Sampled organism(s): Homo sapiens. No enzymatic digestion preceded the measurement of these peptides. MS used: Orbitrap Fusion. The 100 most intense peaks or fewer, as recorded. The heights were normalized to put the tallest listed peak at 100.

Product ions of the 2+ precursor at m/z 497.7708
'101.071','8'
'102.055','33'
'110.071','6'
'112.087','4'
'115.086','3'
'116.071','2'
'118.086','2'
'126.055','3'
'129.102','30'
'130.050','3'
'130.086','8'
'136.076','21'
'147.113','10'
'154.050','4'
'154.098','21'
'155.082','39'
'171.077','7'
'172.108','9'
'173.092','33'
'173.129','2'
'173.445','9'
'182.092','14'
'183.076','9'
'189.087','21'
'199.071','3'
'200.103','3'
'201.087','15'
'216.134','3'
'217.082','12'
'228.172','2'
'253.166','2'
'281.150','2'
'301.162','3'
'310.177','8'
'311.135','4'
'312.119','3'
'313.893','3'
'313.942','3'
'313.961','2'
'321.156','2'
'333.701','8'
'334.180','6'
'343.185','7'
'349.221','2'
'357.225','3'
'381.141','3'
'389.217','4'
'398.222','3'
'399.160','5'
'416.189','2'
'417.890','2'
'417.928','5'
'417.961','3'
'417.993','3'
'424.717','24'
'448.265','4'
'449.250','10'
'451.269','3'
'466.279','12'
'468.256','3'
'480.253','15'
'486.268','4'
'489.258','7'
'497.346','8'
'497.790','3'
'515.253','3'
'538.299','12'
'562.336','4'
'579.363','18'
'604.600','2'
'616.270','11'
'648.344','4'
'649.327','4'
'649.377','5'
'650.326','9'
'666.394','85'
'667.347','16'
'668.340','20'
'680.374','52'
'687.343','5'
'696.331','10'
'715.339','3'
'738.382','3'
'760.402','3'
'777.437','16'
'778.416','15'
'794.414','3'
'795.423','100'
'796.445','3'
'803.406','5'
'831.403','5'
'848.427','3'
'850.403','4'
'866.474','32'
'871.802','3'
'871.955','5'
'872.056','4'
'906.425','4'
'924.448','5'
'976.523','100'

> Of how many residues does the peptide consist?
Residue count: 8.

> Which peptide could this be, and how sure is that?
QAESLRYK - 99%

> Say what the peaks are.
666.394 -> y5 | 102.055 -> immonium E | 866.474 -> y7 | 129.102 -> y1-H2O | 424.717 -> b7^2 | 136.076 -> immonium Y | 189.087 -> internal ES-CO | 668.340 -> b6-NH3 | 579.363 -> y4 | 667.347 -> b6-H2O | 778.416 -> y6-NH3 | 182.092 -> b2-H2O | 466.279 -> y3 | 217.082 -> internal ES | 449.250 -> y3-NH3 | 147.113 -> y1 | 183.076 -> b2-NH3 | 172.108 -> a2 | 333.701 -> y5^2 | 310.177 -> y2 | 130.086 -> y1-NH3 | 101.071 -> a1 | 343.185 -> b6^2 | 489.258 -> parent-NH3^2 | 334.180 -> b6-H2O^2 | 831.403 -> b7-NH3 | 389.217 -> y6-H2O^2 | 562.336 -> y4-NH3 | 486.268 -> internal ESLR | 311.135 -> b3-H2O | 112.087 -> immonium R-NH3 | 448.265 -> y3-H2O | 199.071 -> internal ES-H2O | 848.427 -> b7 | 312.119 -> b3-NH3 | 398.222 -> y6^2 | 200.103 -> b2 | 357.225 -> internal SLR
Likely also present: AEDGSRVYV (2+), giving 118.086 -> y1 | 201.087 -> b2 | 281.150 -> y2 | 616.270 -> b6 | 680.374 -> y6 | 715.339 -> b7 | 924.448 -> y8